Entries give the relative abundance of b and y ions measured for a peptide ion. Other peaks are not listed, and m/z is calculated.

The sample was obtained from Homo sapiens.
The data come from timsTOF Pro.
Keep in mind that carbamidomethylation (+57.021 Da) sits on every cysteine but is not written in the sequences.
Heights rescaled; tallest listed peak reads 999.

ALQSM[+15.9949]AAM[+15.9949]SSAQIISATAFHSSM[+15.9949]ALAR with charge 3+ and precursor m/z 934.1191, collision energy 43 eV
246.156 (323) [y2]
313.187 (727) [b3]
400.219 (272) [b4]
430.277 (397) [y4]
518.256 (691) [y9 2+]
547.254 (632) [b5]
553.774 (661) [y10 2+]
577.313 (147) [y5]
604.298 (551) [y11 2+]
618.292 (492) [b6]
639.817 (698) [y12 2+]
664.345 (323) [y6]
683.333 (345) [y13 2+]
689.329 (999) [b7]
739.875 (426) [y14 2+]
751.377 (73) [y7]
796.417 (404) [y15 2+]
836.364 (573) [b8]
860.446 (375) [y16 2+]
888.436 (220) [y8]
895.965 (228) [y17 2+]
923.396 (698) [b9]
939.481 (235) [y18 2+]
982.997 (287) [y19 2+]
1035.504 (316) [y9]
1056.514 (375) [y20 2+]
1092.033 (426) [y21 2+]
1106.541 (323) [y10]
1127.551 (169) [y22 2+]
1201.069 (485) [y23 2+]
1207.589 (397) [y11]
1209.524 (353) [b12]
1244.585 (573) [y24 2+]
1278.626 (169) [y12]
1365.658 (375) [y13]

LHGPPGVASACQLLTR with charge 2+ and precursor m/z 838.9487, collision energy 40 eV
251.150 (999) [b2]
276.167 (549) [y2]
308.172 (569) [b3]
559.299 (779) [b6]
658.367 (440) [b7]
729.404 (350) [b8]
790.424 (300) [y6]
816.436 (410) [b9]
948.493 (260) [y8]
1019.530 (410) [y9]
1118.599 (509) [y10]
1175.620 (470) [y11]
1272.673 (380) [y12]
1369.726 (330) [y13]
1426.747 (380) [y14]

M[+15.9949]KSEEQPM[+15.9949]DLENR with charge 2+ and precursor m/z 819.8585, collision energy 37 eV
276.138 (596) [b2]
363.170 (318) [b3]
418.204 (384) [y3]
492.212 (298) [b4]
531.289 (999) [y4]
621.255 (490) [b5]
646.315 (384) [y5]
749.313 (337) [b6]
793.351 (132) [y6]
890.404 (701) [y7]
1018.462 (218) [y8]
1147.505 (146) [y9]
1276.547 (159) [y10]
1363.579 (284) [y11]

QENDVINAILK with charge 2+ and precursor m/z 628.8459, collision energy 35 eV
258.108 (223) [b2]
260.197 (247) [y2]
373.281 (330) [y3]
444.318 (330) [y4]
487.178 (267) [b4]
558.361 (766) [y5]
586.247 (238) [b5]
671.445 (999) [y6]
699.331 (107) [b6]
770.513 (349) [y7]
813.374 (165) [b7]
885.540 (58) [y8]
999.583 (199) [y9]
1128.626 (107) [y10]

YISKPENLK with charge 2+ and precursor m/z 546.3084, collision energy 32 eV
277.155 (396) [b2]
374.240 (251) [y3]
503.282 (274) [y4]
600.335 (999) [y5]
718.377 (184) [b6]
728.430 (200) [y6]
815.462 (496) [y7]
832.420 (139) [b7]
928.546 (261) [y8]